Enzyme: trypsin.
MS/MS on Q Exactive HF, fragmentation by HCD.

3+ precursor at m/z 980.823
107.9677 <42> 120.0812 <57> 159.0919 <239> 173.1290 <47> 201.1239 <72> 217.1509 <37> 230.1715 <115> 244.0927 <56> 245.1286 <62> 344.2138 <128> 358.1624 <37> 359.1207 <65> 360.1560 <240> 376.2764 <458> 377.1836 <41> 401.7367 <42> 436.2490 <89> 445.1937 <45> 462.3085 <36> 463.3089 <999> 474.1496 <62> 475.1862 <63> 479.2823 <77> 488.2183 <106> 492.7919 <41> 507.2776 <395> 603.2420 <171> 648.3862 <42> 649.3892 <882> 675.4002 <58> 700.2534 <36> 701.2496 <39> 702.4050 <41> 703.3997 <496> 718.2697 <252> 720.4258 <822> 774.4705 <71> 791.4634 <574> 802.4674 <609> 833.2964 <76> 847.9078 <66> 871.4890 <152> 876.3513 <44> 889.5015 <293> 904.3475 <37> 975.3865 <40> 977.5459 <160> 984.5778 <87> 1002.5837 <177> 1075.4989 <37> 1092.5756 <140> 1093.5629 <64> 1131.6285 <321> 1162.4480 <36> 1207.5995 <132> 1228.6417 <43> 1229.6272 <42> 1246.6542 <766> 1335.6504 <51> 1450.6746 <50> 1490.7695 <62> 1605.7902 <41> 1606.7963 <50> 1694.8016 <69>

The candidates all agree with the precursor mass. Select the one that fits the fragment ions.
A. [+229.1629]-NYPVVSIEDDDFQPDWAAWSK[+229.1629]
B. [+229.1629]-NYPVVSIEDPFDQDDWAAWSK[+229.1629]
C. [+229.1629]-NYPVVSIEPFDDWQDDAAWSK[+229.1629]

Choose B, [+229.1629]-NYPVVSIEDPFDQDDWAAWSK[+229.1629].

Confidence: almost certain
Annotation: 120.0812 F immonium, 159.0919 W immonium, 173.1290 internal-SI-CO, 201.1239 internal-SI, 230.1715 tag ion, 244.0927 internal-DQ, 245.1286 internal-PF, 344.2138 b(1), 358.1624 internal-IED, 359.1207 internal-DQD, 360.1560 internal-DPF, 376.2764 y(1), 445.1937 internal-SIED, 463.3089 y(2), 474.1496 internal-DQDD, 475.1862 internal-DPFD, 479.2823 a(2), 488.2183 internal-PFDQ, 507.2776 b(2), 603.2420 internal-PFDQD, 649.3892 y(3), 675.4002 a(4), 703.3997 b(4), 718.2697 internal-PFDQDD, 720.4258 y(4), 774.4705 a(5), 791.4634 y(5), 802.4674 b(5), 847.9078 y(12)(2+), 871.4890 b(6)-H2O, 889.5015 b(6), 977.5459 y(6), 984.5778 b(7)-H2O, 1002.5837 b(7), 1092.5756 y(7), 1131.6285 b(8), 1207.5995 y(8), 1228.6417 b(9)-H2O, 1229.6272 b(9)-NH3, 1246.6542 b(9), 1335.6504 y(9), 1450.6746 y(10), 1490.7695 b(11), 1605.7902 b(12), 1606.7963 b(12) iso1, 1694.8016 y(12)